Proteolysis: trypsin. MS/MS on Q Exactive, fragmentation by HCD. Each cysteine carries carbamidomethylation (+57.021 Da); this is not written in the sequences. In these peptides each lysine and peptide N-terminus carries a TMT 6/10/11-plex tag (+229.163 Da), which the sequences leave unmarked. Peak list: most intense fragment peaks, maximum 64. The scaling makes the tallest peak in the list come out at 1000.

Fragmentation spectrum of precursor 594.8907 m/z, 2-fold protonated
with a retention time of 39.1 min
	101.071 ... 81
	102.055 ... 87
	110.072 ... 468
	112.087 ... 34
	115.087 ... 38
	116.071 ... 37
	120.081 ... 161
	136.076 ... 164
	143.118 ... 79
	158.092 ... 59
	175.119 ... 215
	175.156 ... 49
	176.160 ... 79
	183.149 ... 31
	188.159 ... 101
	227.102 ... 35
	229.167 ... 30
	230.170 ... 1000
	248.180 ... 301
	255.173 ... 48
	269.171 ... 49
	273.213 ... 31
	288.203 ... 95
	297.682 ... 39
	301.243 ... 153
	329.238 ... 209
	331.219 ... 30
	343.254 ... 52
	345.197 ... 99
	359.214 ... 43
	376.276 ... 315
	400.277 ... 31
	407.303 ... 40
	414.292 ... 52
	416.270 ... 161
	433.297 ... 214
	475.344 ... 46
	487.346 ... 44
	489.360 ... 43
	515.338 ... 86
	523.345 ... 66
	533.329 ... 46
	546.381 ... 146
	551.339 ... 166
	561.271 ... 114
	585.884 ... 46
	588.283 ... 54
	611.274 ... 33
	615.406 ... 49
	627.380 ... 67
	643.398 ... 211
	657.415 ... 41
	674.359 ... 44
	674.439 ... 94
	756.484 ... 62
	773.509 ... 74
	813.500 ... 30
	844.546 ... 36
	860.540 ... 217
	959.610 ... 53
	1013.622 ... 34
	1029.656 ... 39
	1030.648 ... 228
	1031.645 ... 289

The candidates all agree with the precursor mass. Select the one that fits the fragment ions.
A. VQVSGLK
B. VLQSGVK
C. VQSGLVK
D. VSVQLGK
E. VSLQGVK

It is D, VSVQLGK. Matched b and y ions by option: 7 for A, 6 for B, 5 for C, 12 for D and 8 for E.

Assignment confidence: 0.99
Matched peaks: 101.071 (imm(Q)), 230.170 (whole tag), 301.243 (a1), 329.238 (b1), 376.276 (y1), 416.270 (b2), 433.297 (y2), 487.346 (a3), 515.338 (b3), 546.381 (y3), 585.884 (precursor-H2O++), 615.406 (a4), 643.398 (b4), 657.415 (y4-NH3), 674.439 (y4), 756.484 (b5), 773.509 (y5), 813.500 (b6), 860.540 (y6)